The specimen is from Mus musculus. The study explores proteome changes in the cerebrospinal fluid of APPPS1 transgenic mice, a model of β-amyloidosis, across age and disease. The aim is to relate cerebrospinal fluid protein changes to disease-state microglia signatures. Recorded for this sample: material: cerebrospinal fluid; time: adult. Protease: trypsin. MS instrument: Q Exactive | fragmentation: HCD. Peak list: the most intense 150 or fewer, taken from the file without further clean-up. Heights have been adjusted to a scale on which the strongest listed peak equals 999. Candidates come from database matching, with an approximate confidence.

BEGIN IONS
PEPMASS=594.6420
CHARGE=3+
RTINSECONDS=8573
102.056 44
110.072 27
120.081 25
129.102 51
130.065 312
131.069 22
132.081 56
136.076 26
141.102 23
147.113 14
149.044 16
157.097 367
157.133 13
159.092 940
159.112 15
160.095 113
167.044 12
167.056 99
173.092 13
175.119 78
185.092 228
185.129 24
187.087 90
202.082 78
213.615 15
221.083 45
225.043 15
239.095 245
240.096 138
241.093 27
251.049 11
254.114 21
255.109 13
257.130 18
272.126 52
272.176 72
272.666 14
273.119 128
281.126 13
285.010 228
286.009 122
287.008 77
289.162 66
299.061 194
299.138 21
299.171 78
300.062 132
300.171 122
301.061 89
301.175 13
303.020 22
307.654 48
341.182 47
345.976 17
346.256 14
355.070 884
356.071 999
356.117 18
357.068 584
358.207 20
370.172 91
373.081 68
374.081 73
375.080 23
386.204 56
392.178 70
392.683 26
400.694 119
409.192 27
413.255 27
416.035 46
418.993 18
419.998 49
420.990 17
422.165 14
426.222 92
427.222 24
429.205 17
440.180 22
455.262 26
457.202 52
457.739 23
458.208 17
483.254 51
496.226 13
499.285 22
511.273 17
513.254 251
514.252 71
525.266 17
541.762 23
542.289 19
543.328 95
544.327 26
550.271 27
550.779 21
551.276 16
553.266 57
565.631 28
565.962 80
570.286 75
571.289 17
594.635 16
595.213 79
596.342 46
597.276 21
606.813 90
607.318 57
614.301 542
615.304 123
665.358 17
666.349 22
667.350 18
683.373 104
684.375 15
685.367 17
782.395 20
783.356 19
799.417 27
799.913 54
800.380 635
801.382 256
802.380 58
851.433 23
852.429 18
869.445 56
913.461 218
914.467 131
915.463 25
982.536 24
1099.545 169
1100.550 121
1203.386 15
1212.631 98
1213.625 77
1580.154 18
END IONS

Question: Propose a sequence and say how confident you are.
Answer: SPSNAILWLWTSHNR
Posterior probability: 99%
Other contenders: none close

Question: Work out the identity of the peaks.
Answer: 110.072 [imm(H)]; 157.097 [a2]; 157.133 [int AI-CO]; 159.092 [imm(W)]; 160.095 [imm(W) 13C]; 175.119 [y1]; 185.092 [b2]; 185.129 [int AI]; 202.082 [int SN]; 213.615 [y3^2]; 254.114 [b3-H2O]; 255.109 [int SNA-H2O]; 257.130 [y4^2]; 272.126 [b3]; 272.176 [int LW-CO]; 273.119 [int SNA]; 289.162 [y2]; 299.138 [y5-NH3^2]; 299.171 [int NAI]; 300.171 [int LW]; 301.175 [int LW 13C]; 307.654 [y5^2]; 370.172 [int PSNA]; 386.204 [int SNAI]; 392.178 [y6-NH3^2]; 392.683 [y6-NH3^2 13C]; 400.694 [y6^2]; 409.192 [y3-NH3]; 413.255 [int ILW]; 426.222 [y3]; 427.222 [y3 13C]; 440.180 [b5-NH3]; 457.202 [b5]; 458.208 [b5 13C]; 483.254 [int PSNAI]; 496.226 [y4-NH3]; 513.254 [y4]; 514.252 [y4 13C]; 541.762 [y8-NH3^2]; 542.289 [a6]; 550.271 [y8^2]; 553.266 [b6-NH3]; 565.631 [y14^3]; 570.286 [b6]; 571.289 [b6 13C]; 596.342 [int PSNAIL]; 597.276 [y5-NH3]; 606.813 [y9^2]; 607.318 [y9^2 13C]; 614.301 [y5]; 615.304 [y5 13C]; 665.358 [b7-H2O]; 666.349 [b7-NH3]; 667.350 [b7-NH3 13C]; 683.373 [b7]; 684.375 [b7 13C]; 783.356 [y6-NH3]; 799.417 [y13^2]; 800.380 [y6]; 801.382 [y6 13C]; 802.380 [y6 13C2]; 851.433 [b8-H2O]; 869.445 [b8]; 913.461 [y7]; 914.467 [y7 13C]; 915.463 [y7 13C2]; 982.536 [b9]; 1099.545 [y8]; 1100.550 [y8 13C]; 1212.631 [y9]; 1213.625 [y9 13C]